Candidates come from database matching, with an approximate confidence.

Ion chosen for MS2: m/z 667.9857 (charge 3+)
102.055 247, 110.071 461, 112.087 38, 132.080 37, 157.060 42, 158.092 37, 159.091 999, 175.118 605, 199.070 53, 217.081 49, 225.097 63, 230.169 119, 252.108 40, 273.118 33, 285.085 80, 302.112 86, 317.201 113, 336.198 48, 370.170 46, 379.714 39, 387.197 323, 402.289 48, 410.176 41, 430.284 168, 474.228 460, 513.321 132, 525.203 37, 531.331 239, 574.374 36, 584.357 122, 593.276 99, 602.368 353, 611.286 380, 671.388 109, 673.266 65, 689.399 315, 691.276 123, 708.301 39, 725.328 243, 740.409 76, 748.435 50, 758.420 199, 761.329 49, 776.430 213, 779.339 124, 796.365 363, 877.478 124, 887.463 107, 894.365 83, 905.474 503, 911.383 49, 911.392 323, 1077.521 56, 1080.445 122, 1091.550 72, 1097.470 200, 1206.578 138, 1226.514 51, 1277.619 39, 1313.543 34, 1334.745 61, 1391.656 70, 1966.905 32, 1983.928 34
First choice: [TMT6plex]-SITASSEWDANHSPDR
Estimated confidence: very strong
Elemental formula: C81[13C]4H129N24[15N]O31; Mass error: -1.9 ppm; Backbone bonds with an ion: 14 of 15; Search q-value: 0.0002; Species: Nematostella vectensis
Peaks accounted for: {"imm E": 102.055, "imm H": 110.071, "imm R-NH3": 112.087, "y1-NH3+": 158.092, "imm W": 159.091, "y1+": 175.118, "internal-SE-H2O": 199.070, "internal-SE": 217.081, "internal-HS": 225.097, "tag ion": 230.169, "internal-NH": 252.108, "y2-NH3+": 273.118, "internal-WD": 302.112, "b1+": 317.201, "y3-NH3+": 370.170, "y3+": 387.197, "a2+": 402.289, "internal-ANHS": 410.176, "b2+": 430.284, "y4+": 474.228, "b3-H2O+": 513.321, "b3+": 531.331, "a4+": 574.374, "b4-H2O+": 584.357, "y5-H2O+": 593.276, "b4+": 602.368, "y5+": 611.286, "b5-H2O+": 671.388, "b5+": 689.399, "y6-NH3+": 708.301, "y6+": 725.328, "a6+": 748.435, "b6-H2O+": 758.420, "b6+": 776.430, "y7-NH3+": 779.339, "y7+": 796.365, "a7+": 877.478, "b7-H2O+": 887.463, "y8-NH3+": 894.365, "b7+": 905.474, "y8+": 911.392, "y9-NH3+": 1080.445, "b8+": 1091.550, "y9+": 1097.470, "b9+": 1206.578, "y10+": 1226.514, "b10+": 1277.619, "y11+": 1313.543, "b11+": 1391.656}

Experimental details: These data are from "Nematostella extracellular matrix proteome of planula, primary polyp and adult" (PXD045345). The biological source of the sample is Nematostella vectensis. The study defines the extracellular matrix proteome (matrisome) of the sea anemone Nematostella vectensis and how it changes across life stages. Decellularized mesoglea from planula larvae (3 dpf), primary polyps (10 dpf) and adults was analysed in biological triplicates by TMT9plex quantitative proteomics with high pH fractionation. The sample: material: decellularized mesoglea (extracellular matrix). Proteolytic enzyme: trypsin. The data come from Q Exactive.